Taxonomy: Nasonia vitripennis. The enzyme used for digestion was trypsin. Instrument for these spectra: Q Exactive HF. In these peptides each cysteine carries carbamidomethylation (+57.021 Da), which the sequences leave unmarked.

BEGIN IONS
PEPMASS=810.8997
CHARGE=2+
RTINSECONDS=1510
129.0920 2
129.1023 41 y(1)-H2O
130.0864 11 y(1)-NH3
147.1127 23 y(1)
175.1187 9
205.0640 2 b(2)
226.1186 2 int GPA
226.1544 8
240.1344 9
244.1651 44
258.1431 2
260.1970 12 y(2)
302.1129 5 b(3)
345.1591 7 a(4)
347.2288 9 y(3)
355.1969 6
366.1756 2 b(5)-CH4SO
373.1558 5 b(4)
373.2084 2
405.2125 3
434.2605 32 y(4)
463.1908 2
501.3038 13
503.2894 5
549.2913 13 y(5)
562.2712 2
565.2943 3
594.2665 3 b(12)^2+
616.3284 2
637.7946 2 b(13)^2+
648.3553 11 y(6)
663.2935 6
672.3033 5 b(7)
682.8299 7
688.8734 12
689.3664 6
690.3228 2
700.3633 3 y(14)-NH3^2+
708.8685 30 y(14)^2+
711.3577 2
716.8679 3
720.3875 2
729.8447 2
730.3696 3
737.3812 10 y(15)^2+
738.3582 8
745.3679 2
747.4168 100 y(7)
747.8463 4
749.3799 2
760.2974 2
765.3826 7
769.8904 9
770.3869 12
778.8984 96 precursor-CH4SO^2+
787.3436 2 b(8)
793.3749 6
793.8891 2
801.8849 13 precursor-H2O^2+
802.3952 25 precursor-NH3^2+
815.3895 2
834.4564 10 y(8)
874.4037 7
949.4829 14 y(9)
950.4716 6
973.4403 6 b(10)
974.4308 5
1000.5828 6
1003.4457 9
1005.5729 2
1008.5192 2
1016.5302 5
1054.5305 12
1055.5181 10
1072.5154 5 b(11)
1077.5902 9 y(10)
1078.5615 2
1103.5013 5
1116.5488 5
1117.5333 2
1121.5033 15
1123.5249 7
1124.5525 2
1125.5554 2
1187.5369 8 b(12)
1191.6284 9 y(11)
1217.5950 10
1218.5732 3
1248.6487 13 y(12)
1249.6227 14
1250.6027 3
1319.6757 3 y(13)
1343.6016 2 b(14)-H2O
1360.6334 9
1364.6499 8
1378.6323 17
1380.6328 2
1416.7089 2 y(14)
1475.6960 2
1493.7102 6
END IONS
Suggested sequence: M[Oxidation]GPAGNKDSVVDSSLK
ID confidence: confident
Modifications: oxidation on M1
Theoretical neutral mass: 1619.7825 Da
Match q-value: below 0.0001
From protein: Glucose-methanol-choline oxidoreductase N-terminal domain-containing protein (A0A7M7IUA2)
Residues: 638-653
Species: Nasonia vitripennis
Precursor neutral mass: 1619.785 Da
Residues the ladder does not order: none